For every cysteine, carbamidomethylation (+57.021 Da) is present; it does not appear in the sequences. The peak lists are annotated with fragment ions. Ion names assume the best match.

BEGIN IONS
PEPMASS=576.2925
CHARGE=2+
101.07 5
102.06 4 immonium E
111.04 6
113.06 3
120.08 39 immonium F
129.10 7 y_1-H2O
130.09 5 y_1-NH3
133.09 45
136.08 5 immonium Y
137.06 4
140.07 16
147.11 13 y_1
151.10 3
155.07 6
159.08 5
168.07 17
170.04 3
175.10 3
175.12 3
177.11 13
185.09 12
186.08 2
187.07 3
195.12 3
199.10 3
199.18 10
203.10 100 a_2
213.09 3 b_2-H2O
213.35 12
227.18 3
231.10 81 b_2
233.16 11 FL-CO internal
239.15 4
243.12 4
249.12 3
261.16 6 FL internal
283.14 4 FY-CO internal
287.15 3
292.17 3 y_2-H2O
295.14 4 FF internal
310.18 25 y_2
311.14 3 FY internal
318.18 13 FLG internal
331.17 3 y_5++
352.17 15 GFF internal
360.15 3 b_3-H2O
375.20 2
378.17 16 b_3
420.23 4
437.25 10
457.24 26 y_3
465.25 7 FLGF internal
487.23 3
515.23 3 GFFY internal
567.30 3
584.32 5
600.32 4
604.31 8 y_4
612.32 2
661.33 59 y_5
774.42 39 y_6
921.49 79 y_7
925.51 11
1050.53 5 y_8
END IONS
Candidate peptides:
1) TEFLGFFYK | 0.99
Modified residues: none | Elemental formula: C59H78N10O14 | Matched intensity: 72% | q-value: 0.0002 | Protein: Serine/threonine-protein phosphatase 4 regulatory subunit 3A (PPP4R3A, Q6IN85) | Protein positions: 471-479 | Species: Homo sapiens | Observed mass: 1150.570 Da | Stretches of unproven order: none

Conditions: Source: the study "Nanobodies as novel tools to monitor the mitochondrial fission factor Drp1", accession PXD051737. This one is from Homo sapiens. Sample conditions: strain: HEK293; material: cell lysate pull-down (bound fraction); extract: nanotrap immunoprecipitation. Digestion of the proteins employed trypsin. Mass spectrometer used: Q Exactive HF. The software merged each recognised isotope cluster into one peak at charge 1.